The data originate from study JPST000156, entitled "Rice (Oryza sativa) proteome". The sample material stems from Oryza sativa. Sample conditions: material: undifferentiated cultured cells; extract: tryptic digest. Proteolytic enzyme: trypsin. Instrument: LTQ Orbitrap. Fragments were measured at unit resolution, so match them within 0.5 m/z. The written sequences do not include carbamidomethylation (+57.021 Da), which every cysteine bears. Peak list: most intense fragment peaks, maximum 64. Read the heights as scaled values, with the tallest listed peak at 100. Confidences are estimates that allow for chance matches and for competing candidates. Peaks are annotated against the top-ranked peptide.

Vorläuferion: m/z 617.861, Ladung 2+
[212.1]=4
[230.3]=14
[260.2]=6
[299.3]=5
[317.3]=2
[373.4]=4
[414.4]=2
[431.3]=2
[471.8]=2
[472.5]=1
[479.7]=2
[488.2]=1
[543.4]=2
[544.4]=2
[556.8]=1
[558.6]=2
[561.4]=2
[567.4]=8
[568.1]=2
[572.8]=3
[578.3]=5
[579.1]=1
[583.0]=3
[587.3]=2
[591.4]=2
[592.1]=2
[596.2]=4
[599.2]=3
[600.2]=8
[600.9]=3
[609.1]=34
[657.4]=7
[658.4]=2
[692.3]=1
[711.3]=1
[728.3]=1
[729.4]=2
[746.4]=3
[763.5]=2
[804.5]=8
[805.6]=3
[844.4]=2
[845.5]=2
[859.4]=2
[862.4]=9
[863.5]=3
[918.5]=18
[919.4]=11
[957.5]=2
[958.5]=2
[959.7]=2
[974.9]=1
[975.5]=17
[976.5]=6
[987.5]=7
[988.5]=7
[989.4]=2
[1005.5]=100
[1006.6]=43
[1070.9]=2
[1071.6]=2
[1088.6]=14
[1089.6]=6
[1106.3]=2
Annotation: 260.2 [y2 +LK], 657.4 [y6], 804.5 [y7 +F], 918.5 [y8 +N], 1005.5 [y9 +S], 567.4 [y10++ +K], 230.3 [b2 +TK], 578.3 [b5 +SNF], 763.5 [b7 +NA], 862.4 [b8 +V], 975.5 [b9 +I], 1088.6 [b10 +L], 987.5 [y9-H2O], 212.1 [b2-H2O], 299.3 [b3-H2O], 746.4 [b7-NH3], 844.4 [b8-H2O], 845.5 [b8-NH3], 958.5 [b9-NH3], 1071.6 [b10-NH3], 609.1 [parent-H2O++], 658.4 [y6 isotope], 805.6 [y7 isotope], 863.5 [b8 isotope], 919.4 [y8 isotope], 976.5 [b9 isotope], 1006.6 [y9 isotope], 1089.6 [b10 isotope]
Proposed peptides:
- TKSNFNAVILK, probability 99%
Mods: none; Molecular formula: C56H95N15O16; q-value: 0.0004; Precursor neutral mass: 1233.707 Da; Order taken from the database: N6-A7